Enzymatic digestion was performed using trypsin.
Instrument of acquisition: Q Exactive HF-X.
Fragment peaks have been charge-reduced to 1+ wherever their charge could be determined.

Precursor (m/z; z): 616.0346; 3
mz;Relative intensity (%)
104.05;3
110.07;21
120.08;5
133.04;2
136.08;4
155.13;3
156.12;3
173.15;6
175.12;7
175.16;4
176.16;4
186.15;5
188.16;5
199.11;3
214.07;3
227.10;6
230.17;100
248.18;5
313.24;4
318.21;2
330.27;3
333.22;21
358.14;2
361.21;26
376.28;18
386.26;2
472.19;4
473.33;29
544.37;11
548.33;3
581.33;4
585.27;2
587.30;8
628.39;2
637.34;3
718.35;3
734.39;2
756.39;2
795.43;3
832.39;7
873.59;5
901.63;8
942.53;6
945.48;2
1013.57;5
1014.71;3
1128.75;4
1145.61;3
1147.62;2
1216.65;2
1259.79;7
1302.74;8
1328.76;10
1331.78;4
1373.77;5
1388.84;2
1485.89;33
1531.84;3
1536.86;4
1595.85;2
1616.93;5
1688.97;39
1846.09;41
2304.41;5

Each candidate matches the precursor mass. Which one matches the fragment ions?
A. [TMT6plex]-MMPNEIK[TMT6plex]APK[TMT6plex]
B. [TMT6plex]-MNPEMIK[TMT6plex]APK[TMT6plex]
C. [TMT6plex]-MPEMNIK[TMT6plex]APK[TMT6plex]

Answer C: [TMT6plex]-MPEMNIK[TMT6plex]APK[TMT6plex]. The number of matched b and y ions is 11 for A, 11 for B and 16 for C.

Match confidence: 0.99
Annotated peaks: 104.05 [M immonium], 230.17 [whole tag], 333.22 [a1], 358.14 [int. PEM], 361.21 [b1], 376.28 [y1], 472.19 [int. PEMN], 473.33 [y2], 544.37 [y3], 585.27 [int. PEMNI], 587.30 [b3], 718.35 [b4], 832.39 [b5], 901.63 [y4], 942.53 [int. PEMNIK[TMT6plex]], 945.48 [b6], 1014.71 [y5], 1128.75 [y6], 1259.79 [y7], 1302.74 [b7], 1373.77 [b8], 1388.84 [y8], 1485.89 [y9], 1846.09 [parent]